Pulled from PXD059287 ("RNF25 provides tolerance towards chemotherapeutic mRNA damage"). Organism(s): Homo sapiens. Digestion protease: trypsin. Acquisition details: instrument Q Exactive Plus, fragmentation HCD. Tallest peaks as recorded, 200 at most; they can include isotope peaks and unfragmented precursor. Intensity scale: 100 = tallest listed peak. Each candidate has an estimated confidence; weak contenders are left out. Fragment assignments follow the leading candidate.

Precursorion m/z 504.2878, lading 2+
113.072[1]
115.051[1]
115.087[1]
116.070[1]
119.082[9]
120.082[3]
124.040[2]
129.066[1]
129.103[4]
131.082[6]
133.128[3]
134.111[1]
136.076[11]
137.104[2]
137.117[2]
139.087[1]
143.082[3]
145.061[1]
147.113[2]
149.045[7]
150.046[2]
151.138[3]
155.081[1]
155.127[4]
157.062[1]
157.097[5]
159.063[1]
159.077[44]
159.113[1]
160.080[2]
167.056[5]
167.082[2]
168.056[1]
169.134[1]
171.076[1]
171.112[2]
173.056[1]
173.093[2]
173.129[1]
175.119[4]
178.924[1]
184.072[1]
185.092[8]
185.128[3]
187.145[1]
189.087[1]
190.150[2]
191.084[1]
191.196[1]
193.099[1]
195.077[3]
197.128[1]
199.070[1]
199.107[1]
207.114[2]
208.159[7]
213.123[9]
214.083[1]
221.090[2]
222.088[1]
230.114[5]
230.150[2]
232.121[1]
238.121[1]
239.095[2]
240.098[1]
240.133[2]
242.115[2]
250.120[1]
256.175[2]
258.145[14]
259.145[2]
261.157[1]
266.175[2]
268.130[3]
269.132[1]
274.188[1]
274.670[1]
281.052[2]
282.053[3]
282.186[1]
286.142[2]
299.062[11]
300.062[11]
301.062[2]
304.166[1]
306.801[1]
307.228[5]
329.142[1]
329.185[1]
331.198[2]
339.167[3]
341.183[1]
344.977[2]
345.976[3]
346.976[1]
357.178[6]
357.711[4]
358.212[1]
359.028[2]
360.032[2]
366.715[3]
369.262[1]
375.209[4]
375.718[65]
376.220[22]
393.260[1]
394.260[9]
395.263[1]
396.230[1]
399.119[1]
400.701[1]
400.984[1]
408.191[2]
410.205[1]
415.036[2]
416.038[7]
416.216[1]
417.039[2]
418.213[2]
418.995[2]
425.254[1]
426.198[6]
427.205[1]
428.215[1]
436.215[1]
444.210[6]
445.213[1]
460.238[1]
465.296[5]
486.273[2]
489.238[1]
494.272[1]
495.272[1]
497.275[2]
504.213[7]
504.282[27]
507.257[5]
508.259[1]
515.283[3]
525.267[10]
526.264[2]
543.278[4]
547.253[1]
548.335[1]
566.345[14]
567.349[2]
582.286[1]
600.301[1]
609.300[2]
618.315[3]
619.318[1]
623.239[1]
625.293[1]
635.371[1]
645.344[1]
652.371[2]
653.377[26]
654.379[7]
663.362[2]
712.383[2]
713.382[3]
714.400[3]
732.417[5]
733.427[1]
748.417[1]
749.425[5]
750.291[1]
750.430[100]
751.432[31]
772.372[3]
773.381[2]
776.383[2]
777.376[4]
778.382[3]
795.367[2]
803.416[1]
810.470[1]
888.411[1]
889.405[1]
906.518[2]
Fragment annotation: 129.10 (internal GV-CO); 131.08 (a2); 133.13 (y1-H2O); 134.11 (y1-NH3); 151.14 (y1); 155.08 (internal TA-H2O); 157.10 (internal GV); 159.08 (b2); 160.08 (b2 M+1); 167.08 (internal PS-H2O); 169.13 (internal VP-CO); 171.08 (internal ST-H2O); 173.09 (internal TA); 185.09 (internal PS); 189.09 (internal ST); 190.15 (y2-H2O); 197.13 (internal VP); 208.16 (y2); 230.15 (a3); 240.13 (b3-H2O); 258.15 (b3); 259.15 (b3 M+1); 268.13 (internal PST-H2O); 269.13 (internal PST-H2O M+1); 274.67 (y6-H2O^2); 286.14 (internal PST); 307.23 (y3); 341.18 (internal GVPS); 357.18 (internal PSTA); 366.72 (y8-H2O^2); 375.72 (y8^2); 376.22 (y8^2 M+1); 394.26 (y4); 395.26 (y4 M+1); 425.25 (y9^2); 444.21 (internal PSTAS); 445.21 (internal PSTAS M+1); 465.30 (y5); 515.28 (a6); 525.27 (b6-H2O); 543.28 (b6); 548.34 (y6-H2O); 566.35 (y6); 567.35 (y6 M+1); 635.37 (y7-H2O); 653.38 (y7); 654.38 (y7 M+1); 732.42 (y8-H2O); 733.43 (y8-H2O M+1); 750.43 (y8); 751.43 (y8 M+1); 906.52 (y10)
Sequence: TGVPSTASVGK[Label:2H(4)]
Confidence: confident, 99%
Modified residues: a SILAC label on K11
Calculated mass: 1006.5597 Da
Intensity explained: 59%
Cleavages seen: 10 of 10
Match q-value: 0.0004